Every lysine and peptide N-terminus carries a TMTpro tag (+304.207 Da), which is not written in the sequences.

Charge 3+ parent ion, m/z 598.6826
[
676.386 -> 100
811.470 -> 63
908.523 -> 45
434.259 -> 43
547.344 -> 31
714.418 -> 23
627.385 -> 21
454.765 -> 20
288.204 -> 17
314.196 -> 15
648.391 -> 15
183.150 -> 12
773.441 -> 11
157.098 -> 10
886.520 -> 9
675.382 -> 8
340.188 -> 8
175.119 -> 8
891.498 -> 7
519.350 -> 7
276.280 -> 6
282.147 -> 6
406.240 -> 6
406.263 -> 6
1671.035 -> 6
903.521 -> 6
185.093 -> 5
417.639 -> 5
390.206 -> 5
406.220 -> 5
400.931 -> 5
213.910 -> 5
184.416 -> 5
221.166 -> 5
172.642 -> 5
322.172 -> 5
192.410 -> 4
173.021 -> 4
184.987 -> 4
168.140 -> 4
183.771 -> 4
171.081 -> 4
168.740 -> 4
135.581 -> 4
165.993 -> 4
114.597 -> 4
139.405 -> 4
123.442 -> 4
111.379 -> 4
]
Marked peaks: 175.119 is y1 +R | 288.204 is y2 +L | 627.385 is y5 +PLE | 314.196 is y5^2+ | 714.418 is y6 +S | 811.470 is y7 +P | 406.240 is y7^2+ | 908.523 is y8 +P | 454.765 is y8^2+ | 434.259 is b1 +E | 547.344 is b2 +L | 676.386 is b3 +E | 773.441 is b4 +P | 886.520 is b5 +L | 891.498 is y8-NH3 | 406.263 is a1 | 519.350 is a2 | 648.391 is a3 | 157.098 is int(PS-CO) | 185.093 is int(PS) | 282.147 is int(PPS) | 340.188 is int(LEP)
Match: ELEPLPPSPLELR - 99%
Mods: only the fixed ones | Calculated mass: 1793.0259 Da | Precursor error: +0.0 ppm | Intensity explained: 78% | Protein match: Adhesion G protein-coupled receptor B1 (Adgrb1, Q3UHD1) | Position in protein: 1545-1557 | Organism: Mus musculus | Neutral mass: 1793.026 Da | Order taken from the database: P9-E11

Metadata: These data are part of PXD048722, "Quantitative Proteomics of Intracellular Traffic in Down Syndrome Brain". The sample originates from Mus musculus. Protease: trypsin. MS/MS acquired on Orbitrap Fusion.